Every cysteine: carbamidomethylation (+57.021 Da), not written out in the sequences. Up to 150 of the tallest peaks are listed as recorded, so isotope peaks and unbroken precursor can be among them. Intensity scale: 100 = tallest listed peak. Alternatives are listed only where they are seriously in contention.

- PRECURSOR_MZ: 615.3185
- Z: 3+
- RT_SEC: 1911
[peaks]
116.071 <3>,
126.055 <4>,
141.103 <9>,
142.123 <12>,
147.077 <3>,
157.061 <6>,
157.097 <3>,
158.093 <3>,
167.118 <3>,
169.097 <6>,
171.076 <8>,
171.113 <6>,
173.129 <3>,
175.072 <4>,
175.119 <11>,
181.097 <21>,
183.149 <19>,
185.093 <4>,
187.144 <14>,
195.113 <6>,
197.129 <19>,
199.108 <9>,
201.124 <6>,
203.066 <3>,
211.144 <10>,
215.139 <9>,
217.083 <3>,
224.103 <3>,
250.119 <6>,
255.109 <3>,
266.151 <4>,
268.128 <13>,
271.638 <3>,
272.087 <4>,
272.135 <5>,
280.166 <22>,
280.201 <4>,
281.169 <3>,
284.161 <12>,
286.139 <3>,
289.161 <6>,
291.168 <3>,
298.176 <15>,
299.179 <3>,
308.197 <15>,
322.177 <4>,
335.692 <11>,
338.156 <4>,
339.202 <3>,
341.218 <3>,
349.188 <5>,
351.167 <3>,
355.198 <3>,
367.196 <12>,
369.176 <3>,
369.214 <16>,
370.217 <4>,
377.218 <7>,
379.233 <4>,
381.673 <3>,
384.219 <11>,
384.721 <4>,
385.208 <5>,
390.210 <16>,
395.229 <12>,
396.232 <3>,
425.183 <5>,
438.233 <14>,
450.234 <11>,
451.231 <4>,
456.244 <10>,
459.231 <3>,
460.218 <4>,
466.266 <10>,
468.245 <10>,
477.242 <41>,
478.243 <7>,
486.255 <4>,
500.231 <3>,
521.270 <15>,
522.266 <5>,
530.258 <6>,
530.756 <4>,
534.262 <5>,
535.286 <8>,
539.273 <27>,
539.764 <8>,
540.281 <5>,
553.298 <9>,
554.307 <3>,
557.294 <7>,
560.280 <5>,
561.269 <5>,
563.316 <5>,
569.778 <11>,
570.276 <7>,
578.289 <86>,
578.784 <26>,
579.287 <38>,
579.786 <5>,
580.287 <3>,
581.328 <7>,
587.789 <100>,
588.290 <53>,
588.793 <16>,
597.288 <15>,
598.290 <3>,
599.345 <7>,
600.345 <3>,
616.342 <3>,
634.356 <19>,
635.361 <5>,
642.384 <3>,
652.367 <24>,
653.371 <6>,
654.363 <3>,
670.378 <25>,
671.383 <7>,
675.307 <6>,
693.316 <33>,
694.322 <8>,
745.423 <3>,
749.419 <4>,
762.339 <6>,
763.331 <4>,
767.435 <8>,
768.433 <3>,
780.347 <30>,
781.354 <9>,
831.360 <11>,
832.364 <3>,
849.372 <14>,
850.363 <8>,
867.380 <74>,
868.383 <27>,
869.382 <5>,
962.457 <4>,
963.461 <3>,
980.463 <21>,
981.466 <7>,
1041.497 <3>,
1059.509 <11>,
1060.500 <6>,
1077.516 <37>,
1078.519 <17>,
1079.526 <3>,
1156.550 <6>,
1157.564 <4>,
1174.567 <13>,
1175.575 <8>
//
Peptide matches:
#1 ITSPTVAPPLSSDTSTNR: 99%
Modifications: none; Calculated monoisotopic mass: 1842.9323 Da; Mass error: +0.7 ppm; Explained intensity: 74%; Bonds covered: 13 of 17; From protein: Pyrin and HIN domain-containing protein 1 (PYHIN1, Q6K0P9); Protein positions: 470-487; Organism: Homo sapiens; Precursor neutral mass: 1842.934 Da
Fragment annotation:
175.12	y1
289.16	y2
390.21	y3
477.24	y4
578.29	y5
693.32	y6
780.35	y7
867.38	y8
980.46	y9
1077.52	y10
1174.57	y11
587.79	y11^2
215.14	b2
599.35	b6
670.38	b7
767.44	b8
158.09	y1-NH3
272.14	y2-NH3
459.23	y4-H2O
460.22	y4-NH3
560.28	y5-H2O
675.31	y6-H2O
338.16	y6-H2O^2
762.34	y7-H2O
381.67	y7-H2O^2
849.37	y8-H2O
962.46	y9-H2O
1059.51	y10-H2O
1060.50	y10-NH3
530.26	y10-H2O^2
1156.55	y11-H2O
578.78	y11-H2O^2
197.13	b2-H2O
284.16	b3-H2O
581.33	b6-H2O
652.37	b7-H2O
749.42	b8-H2O
187.14	a2
642.38	a7
141.10	int(AP-CO)
147.08	int(SS-CO)
157.06	int(SS-H2O)
157.10	int(SP-CO)
167.12	int(PP-CO)
169.10	int(AP)
171.11	int(VA)
173.13	int(TV-CO)
175.07	int(SS)
181.10	int(PT-H2O)
183.15	int(PL-CO)
185.09	int(SP)
195.11	int(PP)
199.11	int(PT)
201.12	int(TV)
203.07	int(SD)
211.14	int(PL)
217.08	int(DT)
266.15	int(APP)
268.13	int(TSP-H2O)
280.17	int(PTV-H2O)
286.14	int(TSP)
298.18	int(PTV)
308.20	int(PPL)
369.21	int(PTVA)
379.23	int(APPL)
385.21	int(SPTV)
395.23	int(PPLS)
466.27	int(PTVAP)
563.32	int(PTVAPP)
597.29	int(PPLSSD)
281.17	int(PTV-H2O) iso1
299.18	int(PTV) iso1
370.22	int(PTVA) iso1
396.23	int(PPLS) iso1
478.24	y4 iso1
530.76	y10-H2O^2 iso1
588.29	y11^2 iso1
588.79	y11^2 iso2
598.29	int(PPLSSD) iso1
600.35	b6 iso1
653.37	b7-H2O iso1
671.38	b7 iso1
694.32	y6 iso1
768.43	b8 iso1
781.35	y7 iso1
868.38	y8 iso1
869.38	y8 iso2
963.46	y9-H2O iso1
981.47	y9 iso1
1078.52	y10 iso1
1079.53	y10 iso2
1175.58	y11 iso1

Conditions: The sample comes from Homo sapiens. Digest: trypsin. The fragmentation method was HCD.